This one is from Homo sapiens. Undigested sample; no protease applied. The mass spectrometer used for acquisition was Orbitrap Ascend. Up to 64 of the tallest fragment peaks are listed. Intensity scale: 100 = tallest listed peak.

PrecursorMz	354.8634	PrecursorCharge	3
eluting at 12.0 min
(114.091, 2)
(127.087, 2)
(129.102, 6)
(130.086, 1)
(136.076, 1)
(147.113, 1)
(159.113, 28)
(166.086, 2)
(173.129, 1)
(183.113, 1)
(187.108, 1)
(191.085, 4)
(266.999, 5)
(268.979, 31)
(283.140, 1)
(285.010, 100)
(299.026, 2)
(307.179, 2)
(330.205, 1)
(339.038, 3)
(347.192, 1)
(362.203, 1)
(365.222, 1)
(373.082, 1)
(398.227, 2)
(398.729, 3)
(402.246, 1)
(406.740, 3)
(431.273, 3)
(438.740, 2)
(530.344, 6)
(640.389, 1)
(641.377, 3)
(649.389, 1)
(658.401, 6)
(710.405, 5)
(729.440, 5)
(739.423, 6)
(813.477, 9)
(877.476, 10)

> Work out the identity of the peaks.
{"y1 +K": 147.113, "y3 +RQ": 431.273, "y4 +V": 530.344, "y5 +Q": 658.401, "y6 +A": 729.440, "y6(2+)": 365.222, "y7(2+) +M(+15.99)": 438.740, "b2 +SV": 187.108, "y1-18": 129.102, "y1-17": 130.086, "y5-17": 641.377, "y7-64(2+)": 406.740, "a2": 159.113}

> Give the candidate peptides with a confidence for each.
{"SVM(+15.99)AQVRQK": "99%"}

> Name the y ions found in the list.
y1, y3, y4, y5, y6 and y7.